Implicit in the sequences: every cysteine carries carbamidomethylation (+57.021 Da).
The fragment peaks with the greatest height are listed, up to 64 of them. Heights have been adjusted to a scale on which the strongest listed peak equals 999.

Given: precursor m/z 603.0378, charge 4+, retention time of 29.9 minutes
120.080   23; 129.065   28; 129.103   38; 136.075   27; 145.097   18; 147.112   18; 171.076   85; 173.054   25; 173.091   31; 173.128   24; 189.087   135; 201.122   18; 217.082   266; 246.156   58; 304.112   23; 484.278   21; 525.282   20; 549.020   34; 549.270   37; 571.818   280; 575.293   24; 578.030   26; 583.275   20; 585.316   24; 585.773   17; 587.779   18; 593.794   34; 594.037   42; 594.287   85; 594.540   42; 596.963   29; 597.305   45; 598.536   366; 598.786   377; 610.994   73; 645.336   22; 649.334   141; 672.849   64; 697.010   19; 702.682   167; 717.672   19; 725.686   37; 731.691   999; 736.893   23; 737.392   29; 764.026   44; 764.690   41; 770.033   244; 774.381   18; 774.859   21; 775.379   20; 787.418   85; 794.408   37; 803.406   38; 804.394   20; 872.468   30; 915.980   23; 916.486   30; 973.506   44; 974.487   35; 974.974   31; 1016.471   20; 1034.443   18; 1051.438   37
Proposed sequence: TDSCDSGITKSDLRLDNVGEAR (confidence 0.99)
Modified residues: only the fixed ones
Precursor mass error: -0.7 ppm
Explained intensity: 75%
Neutral mass: 2408.122 Da
Assignments: 731.691 -> y(20)³⁺, 598.786 -> prec-NH3⁴⁺, 598.536 -> prec-H2O⁴⁺, 571.818 -> y(10)²⁺, 217.082 -> b(2), 770.033 -> y(21)³⁺, 702.682 -> y(19)³⁺, 649.334 -> y(18)³⁺, 189.087 -> a(2), 787.418 -> y(14)²⁺, 610.994 -> y(17)³⁺, 672.849 -> y(12)²⁺, 246.156 -> y(2), 973.506 -> y(18)²⁺, 549.270 -> y(20)⁴⁺+i, 549.020 -> y(20)⁴⁺, 872.468 -> y(16)²⁺, 916.486 -> y(17)²⁺+i, 737.392 -> y(13)²⁺+i, 915.980 -> y(17)²⁺, 304.112 -> b(3), 736.893 -> y(13)²⁺, 645.336 -> y(6), 525.282 -> y(14)³⁺

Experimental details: Recorded for this sample: run type: standard. The fragments were produced by HCD. Material: synthetic peptides.